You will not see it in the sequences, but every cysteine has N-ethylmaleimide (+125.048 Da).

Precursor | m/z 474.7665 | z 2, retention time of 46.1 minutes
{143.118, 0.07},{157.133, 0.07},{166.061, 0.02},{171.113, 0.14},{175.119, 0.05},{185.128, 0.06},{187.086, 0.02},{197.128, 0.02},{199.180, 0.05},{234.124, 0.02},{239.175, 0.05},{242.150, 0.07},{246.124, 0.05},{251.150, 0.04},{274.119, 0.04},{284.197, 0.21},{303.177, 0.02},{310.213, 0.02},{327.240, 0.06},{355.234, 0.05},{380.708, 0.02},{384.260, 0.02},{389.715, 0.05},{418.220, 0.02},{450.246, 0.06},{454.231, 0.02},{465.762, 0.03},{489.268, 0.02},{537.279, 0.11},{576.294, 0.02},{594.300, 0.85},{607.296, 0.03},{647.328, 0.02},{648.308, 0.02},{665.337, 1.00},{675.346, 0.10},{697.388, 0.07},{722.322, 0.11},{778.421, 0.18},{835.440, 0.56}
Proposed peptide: LGLAGSFQR
Conf.: confident, 99%
Chemical formula: C42H69N13O12; Calculated monoisotopic mass: 947.5189 Da; Bonds covered: 8 of 8; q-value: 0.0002; Stretches of unproven order: none
Ions assigned:
143.118,a2
157.133,int. LA-28
171.113,b2
175.119,y1
185.128,int. LA
242.150,int. GLA
284.197,b3
303.177,y2
327.240,a4
355.234,b4
380.708,y7-18^2
389.715,y7^2
418.220,y8^2
450.246,y3
465.762,p-18^2
537.279,y4
576.294,y5-18
594.300,y5
647.328,y6-18
648.308,y6-17
665.337,y6
778.421,y7
835.440,y8

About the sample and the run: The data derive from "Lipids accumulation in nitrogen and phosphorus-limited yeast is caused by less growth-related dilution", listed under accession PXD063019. The study's record names Yarrowia lipolytica and Rhodotorula toruloides. Recorded for this sample: strain: IFO0880; material: cells; method: label-free data-dependent acquisition, Orbitrap Fusion Lumos. Peptides were produced with trypsin as the protease. Fragmentation: HCD.